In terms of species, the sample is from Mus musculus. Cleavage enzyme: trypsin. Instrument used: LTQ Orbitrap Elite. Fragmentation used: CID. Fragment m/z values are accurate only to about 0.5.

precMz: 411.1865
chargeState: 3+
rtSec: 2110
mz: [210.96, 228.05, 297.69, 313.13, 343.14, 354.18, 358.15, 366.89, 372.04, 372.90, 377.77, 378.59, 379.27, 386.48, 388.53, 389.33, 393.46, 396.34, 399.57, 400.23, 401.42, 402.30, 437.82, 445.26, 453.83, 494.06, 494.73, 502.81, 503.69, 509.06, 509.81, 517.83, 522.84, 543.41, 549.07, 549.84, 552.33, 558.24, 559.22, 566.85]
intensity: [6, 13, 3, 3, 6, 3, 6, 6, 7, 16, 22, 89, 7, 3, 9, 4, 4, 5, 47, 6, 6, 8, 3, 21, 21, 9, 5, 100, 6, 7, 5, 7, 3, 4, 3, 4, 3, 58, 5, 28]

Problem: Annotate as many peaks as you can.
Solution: 228.05 b2, 343.14 b3, 358.15 y3, 378.59 parent-98(3+), 388.53 y6(2+) or b7-98(2+), 445.26 y7(2+), 453.83 y8-98(2+), 502.81 y8(2+), 566.85 y9(2+)

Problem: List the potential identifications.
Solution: VQDNHLS[+79.9663]PNK
How sure: confident, 99%

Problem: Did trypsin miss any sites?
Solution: Missed cleavages: none.